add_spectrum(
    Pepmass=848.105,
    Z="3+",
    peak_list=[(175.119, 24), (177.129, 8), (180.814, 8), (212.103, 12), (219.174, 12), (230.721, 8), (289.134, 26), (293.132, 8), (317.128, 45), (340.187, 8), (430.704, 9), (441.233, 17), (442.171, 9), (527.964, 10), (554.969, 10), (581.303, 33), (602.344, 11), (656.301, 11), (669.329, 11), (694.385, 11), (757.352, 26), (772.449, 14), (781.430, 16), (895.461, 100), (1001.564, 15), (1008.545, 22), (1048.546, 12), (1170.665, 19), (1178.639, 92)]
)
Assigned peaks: [(175.119, "y1 +R"), (581.303, "y5"), (694.385, "y6 +L"), (895.461, "y8 +NS"), (1008.545, "y9 +I"), (1178.639, "y11 +GL"), (317.128, "b2 +[Carbamidomethyl]-VC[Carbamidomethyl]"), (656.301, "b5 +PIE"), (757.352, "b6 +T"), (289.134, "a2"), (212.103, "internal PN"), (340.187, "internal PIE"), (441.233, "internal PIET")]
Hits:
- [Carbamidomethyl]-VC[Carbamidomethyl]PIETPEGPNIGLINSLATYAR: 40%
Measured neutral mass: 2541.293 Da

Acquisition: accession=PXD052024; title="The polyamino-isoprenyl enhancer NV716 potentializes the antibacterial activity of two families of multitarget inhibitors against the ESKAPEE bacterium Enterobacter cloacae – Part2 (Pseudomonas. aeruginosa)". Sample: Pseudomonas aeruginosa BWHPSA046. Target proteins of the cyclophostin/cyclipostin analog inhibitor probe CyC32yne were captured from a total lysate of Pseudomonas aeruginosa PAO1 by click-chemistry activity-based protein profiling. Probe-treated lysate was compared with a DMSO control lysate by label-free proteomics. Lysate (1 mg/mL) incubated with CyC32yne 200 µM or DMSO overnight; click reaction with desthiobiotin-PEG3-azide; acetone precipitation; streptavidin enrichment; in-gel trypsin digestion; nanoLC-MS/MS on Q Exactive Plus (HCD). Sample details: strain: PAO1; material: total cell lysate; extract: streptavidin enrichment of desthiobiotin-clicked proteins. The proteins were cleaved with trypsin. Acquisition was done on Q Exactive Plus. Fragment peaks have been charge-reduced to 1+ wherever their charge could be determined.